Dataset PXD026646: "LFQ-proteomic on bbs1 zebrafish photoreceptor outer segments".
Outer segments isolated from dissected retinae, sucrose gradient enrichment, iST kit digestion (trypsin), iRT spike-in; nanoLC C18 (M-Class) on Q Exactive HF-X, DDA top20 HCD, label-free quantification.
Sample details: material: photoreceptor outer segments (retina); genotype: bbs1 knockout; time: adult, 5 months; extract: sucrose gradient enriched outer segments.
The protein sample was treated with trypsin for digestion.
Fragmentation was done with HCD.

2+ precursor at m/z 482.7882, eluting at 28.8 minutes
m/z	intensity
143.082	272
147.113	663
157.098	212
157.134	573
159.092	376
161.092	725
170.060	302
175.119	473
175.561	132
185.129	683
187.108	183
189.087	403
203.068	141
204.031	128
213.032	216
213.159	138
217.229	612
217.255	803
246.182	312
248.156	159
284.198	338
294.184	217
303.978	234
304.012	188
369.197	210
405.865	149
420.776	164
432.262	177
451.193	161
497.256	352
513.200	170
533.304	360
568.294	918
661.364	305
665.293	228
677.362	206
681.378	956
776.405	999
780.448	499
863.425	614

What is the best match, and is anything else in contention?
ALVLAQGHR (confidence 99%)

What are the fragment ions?
157.134 a2, 175.119 y1, 185.129 b2, 284.198 b3, 369.197 y3, 497.256 y4, 568.294 y5, 681.378 y6, 780.448 y7

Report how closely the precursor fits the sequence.
The theoretical m/z is 482.7880, which gives an error of +0.5 ppm.

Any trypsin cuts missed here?
Count: 0.